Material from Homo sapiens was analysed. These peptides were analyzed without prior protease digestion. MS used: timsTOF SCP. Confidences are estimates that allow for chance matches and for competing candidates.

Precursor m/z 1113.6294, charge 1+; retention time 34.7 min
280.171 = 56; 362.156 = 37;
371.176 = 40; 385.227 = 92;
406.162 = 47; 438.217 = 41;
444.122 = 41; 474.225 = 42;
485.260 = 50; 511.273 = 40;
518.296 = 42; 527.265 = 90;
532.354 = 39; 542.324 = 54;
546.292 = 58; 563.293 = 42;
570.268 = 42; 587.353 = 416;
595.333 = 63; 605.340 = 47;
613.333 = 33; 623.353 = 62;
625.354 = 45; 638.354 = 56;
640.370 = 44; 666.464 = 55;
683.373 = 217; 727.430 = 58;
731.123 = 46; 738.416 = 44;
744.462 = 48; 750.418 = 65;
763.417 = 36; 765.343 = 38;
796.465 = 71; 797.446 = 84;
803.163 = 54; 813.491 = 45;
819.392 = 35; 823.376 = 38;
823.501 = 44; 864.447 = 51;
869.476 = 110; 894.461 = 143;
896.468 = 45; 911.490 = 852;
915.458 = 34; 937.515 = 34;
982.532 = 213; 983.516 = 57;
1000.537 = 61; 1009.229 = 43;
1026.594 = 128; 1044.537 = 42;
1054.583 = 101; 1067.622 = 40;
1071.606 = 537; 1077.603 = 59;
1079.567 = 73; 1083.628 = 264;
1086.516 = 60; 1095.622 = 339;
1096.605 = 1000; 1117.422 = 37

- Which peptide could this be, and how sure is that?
  SPWRRLDAL (near certain, 99%)

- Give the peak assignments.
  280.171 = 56 n/a; 362.156 = 37 n/a;
371.176 = 40 b3; 385.227 = 92 RLD internal;
406.162 = 47 n/a; 438.217 = 41 n/a;
444.122 = 41 n/a; 474.225 = 42 n/a;
485.260 = 50 n/a; 511.273 = 40 n/a;
518.296 = 42 n/a; 527.265 = 90 b4;
532.354 = 39 n/a; 542.324 = 54 n/a;
546.292 = 58 n/a; 563.293 = 42 n/a;
570.268 = 42 n/a; 587.353 = 416 y5;
595.333 = 63 n/a; 605.340 = 47 n/a;
613.333 = 33 n/a; 623.353 = 62 n/a;
625.354 = 45 n/a; 638.354 = 56 n/a;
640.370 = 44 n/a; 666.464 = 55 n/a;
683.373 = 217 b5; 727.430 = 58 n/a;
731.123 = 46 n/a; 738.416 = 44 n/a;
744.462 = 48 n/a; 750.418 = 65 n/a;
763.417 = 36 n/a; 765.343 = 38 n/a;
796.465 = 71 b6; 797.446 = 84 n/a;
803.163 = 54 n/a; 813.491 = 45 n/a;
819.392 = 35 n/a; 823.376 = 38 n/a;
823.501 = 44 n/a; 864.447 = 51 n/a;
869.476 = 110 n/a; 894.461 = 143 b7-NH3;
896.468 = 45 n/a; 911.490 = 852 b7;
915.458 = 34 n/a; 937.515 = 34 n/a;
982.532 = 213 b8; 983.516 = 57 n/a;
1000.537 = 61 n/a; 1009.229 = 43 n/a;
1026.594 = 128 y8; 1044.537 = 42 n/a;
1054.583 = 101 n/a; 1067.622 = 40 n/a;
1071.606 = 537 n/a; 1077.603 = 59 n/a;
1079.567 = 73 n/a; 1083.628 = 264 n/a;
1086.516 = 60 n/a; 1095.622 = 339 precursor-H2O;
1096.605 = 1000 precursor-NH3; 1117.422 = 37 n/a

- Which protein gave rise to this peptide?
  Retinaldehyde dehydrogenase 3 (ALDH1A3, P47895), residues 86 to 94.

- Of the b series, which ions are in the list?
  b3, b4, b5, b6, b7 and b8.